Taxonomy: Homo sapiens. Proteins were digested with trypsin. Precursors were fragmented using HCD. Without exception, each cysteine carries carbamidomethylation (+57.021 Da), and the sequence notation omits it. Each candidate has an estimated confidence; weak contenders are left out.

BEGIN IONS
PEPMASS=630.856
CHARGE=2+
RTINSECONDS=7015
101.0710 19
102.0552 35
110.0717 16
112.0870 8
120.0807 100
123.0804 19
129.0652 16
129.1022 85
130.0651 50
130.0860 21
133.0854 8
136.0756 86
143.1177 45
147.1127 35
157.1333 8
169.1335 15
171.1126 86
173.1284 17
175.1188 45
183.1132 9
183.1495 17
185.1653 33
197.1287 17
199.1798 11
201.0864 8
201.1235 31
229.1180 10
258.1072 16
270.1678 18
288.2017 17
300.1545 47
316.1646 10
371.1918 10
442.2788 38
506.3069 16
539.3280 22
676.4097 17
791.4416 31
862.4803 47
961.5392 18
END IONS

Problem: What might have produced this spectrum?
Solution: VAEVAN[Deamidated]AVAFIR
Confidence in the match: 0.90

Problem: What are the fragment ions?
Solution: [(175.1188, "y(1)"), (288.2017, "y(2)"), (506.3069, "y(4)"), (676.4097, "y(6)"), (791.4416, "y(7)"), (862.4803, "y(8)"), (961.5392, "y(9)"), (171.1126, "b(2)"), (300.1545, "b(3)"), (143.1177, "a(2)"), (201.0864, "AE internal"), (201.1235, "EV-28 internal"), (229.1180, "EV internal"), (258.1072, "AN[Deamidated]A internal"), (371.1918, "AEVA internal"), (102.0552, "imm E"), (112.0870, "imm R-17"), (120.0807, "imm F")]